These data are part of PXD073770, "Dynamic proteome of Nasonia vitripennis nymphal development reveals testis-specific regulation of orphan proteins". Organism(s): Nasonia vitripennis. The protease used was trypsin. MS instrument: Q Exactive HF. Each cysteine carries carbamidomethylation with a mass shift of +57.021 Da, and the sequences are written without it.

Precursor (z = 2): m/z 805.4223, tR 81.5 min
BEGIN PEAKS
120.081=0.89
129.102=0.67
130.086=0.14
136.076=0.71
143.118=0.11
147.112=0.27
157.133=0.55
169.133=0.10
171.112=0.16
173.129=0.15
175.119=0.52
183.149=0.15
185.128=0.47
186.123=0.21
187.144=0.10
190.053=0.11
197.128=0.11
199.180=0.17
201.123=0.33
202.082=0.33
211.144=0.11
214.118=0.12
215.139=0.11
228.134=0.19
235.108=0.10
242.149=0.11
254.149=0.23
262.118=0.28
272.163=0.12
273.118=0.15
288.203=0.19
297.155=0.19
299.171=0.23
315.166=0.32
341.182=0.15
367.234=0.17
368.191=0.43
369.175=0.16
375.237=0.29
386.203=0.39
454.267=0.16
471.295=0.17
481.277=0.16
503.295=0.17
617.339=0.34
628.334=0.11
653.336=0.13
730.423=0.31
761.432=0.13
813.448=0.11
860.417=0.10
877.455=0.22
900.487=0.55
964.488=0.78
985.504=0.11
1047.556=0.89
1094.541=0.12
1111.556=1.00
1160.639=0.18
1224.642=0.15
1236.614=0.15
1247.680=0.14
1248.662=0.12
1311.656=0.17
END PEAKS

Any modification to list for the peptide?
Yes, list oxidation on M8.

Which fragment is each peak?
175.119 → y1 +R
288.203 → y2 +L
375.237 → y3 +S
503.295 → y4 +Q
617.339 → y5 +N
730.423 → y6 +L
877.455 → y7 +M(+15.99)
964.488 → y8 +S
1111.556 → y9 +F
1224.642 → y10 +L
185.128 → b2 +AL
299.171 → b3 +N
386.203 → b4 +S
900.487 → y8-CH4SO
1047.556 → y9-CH4SO
1160.639 → y10-CH4SO
1247.680 → y11-CH4SO
368.191 → b4-H2O
369.175 → b4-NH3
481.277 → b5-H2O
157.133 → a2
173.129 → int. SL-CO
201.123 → int. SL
202.082 → int. NS
228.134 → int. LN
235.108 → int. FS
297.155 → int. LNS-H2O
315.166 → int. LNS
120.081 → imm. F

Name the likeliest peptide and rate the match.
#1 ALNSLFSM(+15.99)LNQSLR [secure, 99%]

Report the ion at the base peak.
Ion y9 is the peak at m/z 1111.556: the last 9 residues (FSMLNQSLR), charge 1+.

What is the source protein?
Dynein heavy chain, cytoplasmic (A0A7M7QMQ3), residues 2449 to 2462 (not unique: other genes encoding it, 5).